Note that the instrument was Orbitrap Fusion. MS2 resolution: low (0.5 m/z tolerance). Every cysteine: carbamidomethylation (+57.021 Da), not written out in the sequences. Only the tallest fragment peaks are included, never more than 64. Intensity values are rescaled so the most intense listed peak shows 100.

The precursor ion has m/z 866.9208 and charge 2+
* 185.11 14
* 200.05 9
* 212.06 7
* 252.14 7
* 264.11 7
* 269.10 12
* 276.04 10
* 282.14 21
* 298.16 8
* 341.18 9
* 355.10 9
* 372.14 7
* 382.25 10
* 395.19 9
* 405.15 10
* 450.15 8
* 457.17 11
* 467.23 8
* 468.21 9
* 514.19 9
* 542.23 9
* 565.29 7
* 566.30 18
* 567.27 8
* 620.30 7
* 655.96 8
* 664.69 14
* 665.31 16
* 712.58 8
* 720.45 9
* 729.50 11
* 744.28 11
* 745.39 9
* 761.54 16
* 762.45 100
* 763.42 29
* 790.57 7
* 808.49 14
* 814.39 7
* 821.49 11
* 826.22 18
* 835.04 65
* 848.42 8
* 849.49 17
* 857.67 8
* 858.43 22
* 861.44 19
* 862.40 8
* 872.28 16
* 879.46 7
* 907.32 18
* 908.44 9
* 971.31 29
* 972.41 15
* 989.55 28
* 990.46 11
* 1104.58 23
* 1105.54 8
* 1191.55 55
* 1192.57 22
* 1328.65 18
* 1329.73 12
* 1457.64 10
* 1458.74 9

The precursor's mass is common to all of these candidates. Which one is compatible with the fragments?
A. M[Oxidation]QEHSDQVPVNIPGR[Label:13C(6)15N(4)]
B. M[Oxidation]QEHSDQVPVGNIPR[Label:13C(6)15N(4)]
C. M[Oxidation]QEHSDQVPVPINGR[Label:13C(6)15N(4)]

B

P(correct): 0.99
Fragment matches: 762.45 y7, 1191.55 y11, 971.31 b8, 763.42 y7 iso1, 989.55 y9, 1104.58 y10, 1192.57 y11 iso1, 282.14 y2, 861.44 y8, 566.30 y5, 1328.65 y12, 665.31 y6, 872.28 b7, 972.41 b8 iso1, 185.11 y1, 1329.73 y12 iso1, 990.46 y9 iso1, 744.28 b6, 729.50 y13^2+, 276.04 b2, 1457.64 y13, 405.15 b3, 720.45 y13-H2O^2+, 542.23 b4, 395.19 y3, 1458.74 y13 iso1, 514.19 a4, 1105.54 y10 iso1, 655.96 y12-H2O^2+, 567.27 y5 iso1, 862.40 y8 iso1, 264.11 y2-H2O